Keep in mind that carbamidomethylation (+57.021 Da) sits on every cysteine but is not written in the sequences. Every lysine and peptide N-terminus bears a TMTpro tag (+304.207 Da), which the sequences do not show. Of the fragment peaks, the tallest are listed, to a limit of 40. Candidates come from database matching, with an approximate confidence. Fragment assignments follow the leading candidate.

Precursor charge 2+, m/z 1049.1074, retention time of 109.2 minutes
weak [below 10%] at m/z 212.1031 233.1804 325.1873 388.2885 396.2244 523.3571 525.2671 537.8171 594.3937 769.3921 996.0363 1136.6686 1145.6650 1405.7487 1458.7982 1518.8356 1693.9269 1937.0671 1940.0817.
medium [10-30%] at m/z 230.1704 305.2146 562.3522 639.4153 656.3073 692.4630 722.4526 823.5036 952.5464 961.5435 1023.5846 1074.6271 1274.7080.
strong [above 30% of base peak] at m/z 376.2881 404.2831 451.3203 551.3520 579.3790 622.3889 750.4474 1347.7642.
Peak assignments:
451.3203 → y1 +K
579.3790 → y2 +Q
692.4630 → y3 +I
823.5036 → y4 +M
952.5464 → y5 +E
1023.5846 → y6 +A
1136.6686 → y7 +L
1347.7642 → y9 +PN
1693.9269 → y12 +FAQ
404.2831 → b1 +V
551.3520 → b2 +F
622.3889 → b3 +A
750.4474 → b4 +Q
961.5435 → b6 +PN
1074.6271 → b7 +L
1145.6650 → b8 +A
1274.7080 → b9 +E
1405.7487 → b10 +M
1518.8356 → b11 +I
562.3522 → y2-17
1458.7982 → y10-17
376.2881 → a1
523.3571 → a2
594.3937 → a3
722.4526 → a4
212.1031 → PN internal
325.1873 → PNL internal
396.2244 → PNLA internal
525.2671 → PNLAE internal
656.3073 → PNLAEM internal
305.2146 → intact tag
Candidates, best first:
1. VFAQPNLAEMIQK	confident, 99%
PTMs: only the fixed ones | Molecular formula: C83[13C]14H159N19[15N]4O25S | Monoisotopic mass: 2096.1949 Da | Error: +2.5 ppm | Bonds covered: 11 of 12 | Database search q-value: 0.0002 | Precursor neutral mass: 2096.200 Da

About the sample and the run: Recorded for this sample: organism: Homo sapiens; influenza A virus; strain: A549; material: cells; fraction: F14. Digest: trypsin. Fragmentation method: HCD.